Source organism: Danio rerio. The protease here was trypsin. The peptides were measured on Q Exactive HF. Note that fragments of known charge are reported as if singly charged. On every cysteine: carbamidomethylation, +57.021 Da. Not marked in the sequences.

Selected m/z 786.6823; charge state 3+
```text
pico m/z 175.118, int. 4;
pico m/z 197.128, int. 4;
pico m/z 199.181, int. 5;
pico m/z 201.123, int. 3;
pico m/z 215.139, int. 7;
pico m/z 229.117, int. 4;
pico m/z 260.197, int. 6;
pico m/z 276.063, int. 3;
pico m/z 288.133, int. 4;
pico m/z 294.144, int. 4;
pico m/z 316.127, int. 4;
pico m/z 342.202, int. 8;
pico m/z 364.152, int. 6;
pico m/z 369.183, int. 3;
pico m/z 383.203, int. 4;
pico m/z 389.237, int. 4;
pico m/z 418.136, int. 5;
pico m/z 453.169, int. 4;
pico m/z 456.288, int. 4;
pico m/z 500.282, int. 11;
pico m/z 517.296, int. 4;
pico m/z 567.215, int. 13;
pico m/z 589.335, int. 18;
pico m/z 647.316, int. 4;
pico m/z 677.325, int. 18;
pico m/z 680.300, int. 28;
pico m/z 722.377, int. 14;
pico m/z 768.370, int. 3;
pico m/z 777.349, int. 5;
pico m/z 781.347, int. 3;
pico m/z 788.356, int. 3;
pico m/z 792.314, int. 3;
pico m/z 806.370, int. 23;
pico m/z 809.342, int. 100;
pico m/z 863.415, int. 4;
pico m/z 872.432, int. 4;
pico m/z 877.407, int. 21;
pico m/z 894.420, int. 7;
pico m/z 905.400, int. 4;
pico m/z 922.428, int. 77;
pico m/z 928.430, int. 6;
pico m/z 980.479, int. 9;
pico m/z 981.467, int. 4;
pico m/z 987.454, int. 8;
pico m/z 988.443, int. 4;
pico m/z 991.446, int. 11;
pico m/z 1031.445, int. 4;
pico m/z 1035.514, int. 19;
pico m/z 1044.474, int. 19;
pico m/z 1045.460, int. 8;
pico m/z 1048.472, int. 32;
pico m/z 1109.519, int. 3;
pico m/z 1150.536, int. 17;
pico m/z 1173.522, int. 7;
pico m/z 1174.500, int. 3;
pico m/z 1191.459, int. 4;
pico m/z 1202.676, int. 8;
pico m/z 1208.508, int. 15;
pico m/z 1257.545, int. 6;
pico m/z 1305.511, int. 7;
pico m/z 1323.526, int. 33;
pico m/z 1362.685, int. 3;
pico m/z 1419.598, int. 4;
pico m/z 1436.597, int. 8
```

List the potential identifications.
{"HGEENLEILDCGNAECQEIK": "99%"}

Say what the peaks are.
internal-LD-CO	201.12
internal-LD	229.12
y2+	260.20
internal-DC	276.06
internal-ILD	342.20
y3+	389.24
internal-ECQ	418.14
b4+	453.17
y4+	517.30
b5+	567.22
y5+	677.33
b6+	680.30
a7+	781.35
y6-H2O+	788.36
b7-NH3+	792.31
y6+	806.37
b7+	809.34
y7+	877.41
b8-NH3+	905.40
b8+	922.43
y8+	991.45
y9-NH3+	1031.45
b9+	1035.51
y9+	1048.47
b10+	1150.54
y10-NH3+	1191.46
y10+	1208.51
y11-H2O+	1305.51
y11+	1323.53
y12-NH3+	1419.60
y12+	1436.60

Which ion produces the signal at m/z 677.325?
The m/z 677.325 peak is y5+, meaning the last 5 residues (CQEIK), charge 1+.

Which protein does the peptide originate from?
Integrin alpha V (itgav, Q3LTM3), residues 891 to 910.